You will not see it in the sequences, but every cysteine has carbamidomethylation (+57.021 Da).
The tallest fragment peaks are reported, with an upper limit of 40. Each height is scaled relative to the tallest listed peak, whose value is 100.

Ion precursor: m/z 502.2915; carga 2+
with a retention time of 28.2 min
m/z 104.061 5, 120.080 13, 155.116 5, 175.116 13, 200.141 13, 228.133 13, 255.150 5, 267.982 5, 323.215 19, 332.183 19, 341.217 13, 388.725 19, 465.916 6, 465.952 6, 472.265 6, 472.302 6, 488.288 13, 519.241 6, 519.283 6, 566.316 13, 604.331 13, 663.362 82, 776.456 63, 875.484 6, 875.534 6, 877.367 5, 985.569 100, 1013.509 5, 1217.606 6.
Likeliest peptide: QVLPFMLR
Confidence: 0.99
Precursor error: -0.0 ppm | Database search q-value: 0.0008 | Measured neutral mass: 1002.568 Da | Order not fixed by the main ion series: F5-L7
Fragment matches:
m/z 104.061 5 (?), 120.080 13 (immonium F), 155.116 5 (?), 175.116 13 (y1), 200.141 13 (a2), 228.133 13 (b2), 255.150 5 (?), 267.982 5 (?), 323.215 19 (?), 332.183 19 (y5++), 341.217 13 (b3), 388.725 19 (y6++), 465.916 6 (?), 465.952 6 (?), 472.265 6 (?), 472.302 6 (?), 488.288 13 (?), 519.241 6 (?), 519.283 6 (?), 566.316 13 (y4), 604.331 13 (?), 663.362 82 (y5), 776.456 63 (y6), 875.484 6 (?), 875.534 6 (y7), 877.367 5 (?), 985.569 100 (?), 1013.509 5 (?), 1217.606 6 (?).

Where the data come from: Experimental condition: organism: Schwanniomyces etchellsii; strain: CECT 11406; material: yeast cells. Enzyme: trypsin. Acquired on TripleTOF 6600+.